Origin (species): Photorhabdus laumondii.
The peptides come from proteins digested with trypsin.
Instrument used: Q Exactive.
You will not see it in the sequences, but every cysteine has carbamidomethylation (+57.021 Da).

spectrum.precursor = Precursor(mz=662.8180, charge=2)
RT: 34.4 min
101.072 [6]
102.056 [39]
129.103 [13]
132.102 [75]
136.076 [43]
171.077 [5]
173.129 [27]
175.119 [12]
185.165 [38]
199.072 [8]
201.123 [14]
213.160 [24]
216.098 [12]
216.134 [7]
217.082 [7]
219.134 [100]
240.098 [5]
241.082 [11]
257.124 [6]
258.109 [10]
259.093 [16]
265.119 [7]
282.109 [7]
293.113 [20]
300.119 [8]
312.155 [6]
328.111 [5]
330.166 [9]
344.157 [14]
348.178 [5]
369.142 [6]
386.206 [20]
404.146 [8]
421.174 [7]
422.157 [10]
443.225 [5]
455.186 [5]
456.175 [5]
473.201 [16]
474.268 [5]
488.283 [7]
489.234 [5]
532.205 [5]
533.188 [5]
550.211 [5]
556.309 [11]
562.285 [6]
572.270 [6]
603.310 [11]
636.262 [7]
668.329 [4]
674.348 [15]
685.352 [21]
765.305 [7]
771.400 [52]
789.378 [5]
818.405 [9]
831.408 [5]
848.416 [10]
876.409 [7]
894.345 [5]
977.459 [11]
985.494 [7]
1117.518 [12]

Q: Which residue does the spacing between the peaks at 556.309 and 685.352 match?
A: The step is 129.043; glutamate (E) has residue mass 129.043 and matches it.

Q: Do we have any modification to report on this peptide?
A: No modifications to list.

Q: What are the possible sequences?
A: IVSQQEYEESL (confidence 99%)

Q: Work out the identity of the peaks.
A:
101.072 imm. Q
102.056 imm. E
132.102 y1
136.076 imm. Y
185.165 a2
199.072 internal ES-H2O
201.123 y2-H2O
213.160 b2
216.098 internal SQ
217.082 internal ES
219.134 y2
240.098 internal QE-H2O
241.082 internal EE-H2O
257.124 internal QQ
258.109 internal QE
259.093 internal EE
265.119 internal EY-CO
293.113 internal EY
330.166 y3-H2O
344.157 internal SQQ
348.178 y3
404.146 internal EYE-H2O
421.174 internal QEY
422.157 internal EYE
443.225 internal VSQQ
473.201 internal SQQE
550.211 internal QEYE
556.309 b5
668.329 b6-NH3
685.352 b6
848.416 b7
977.459 b8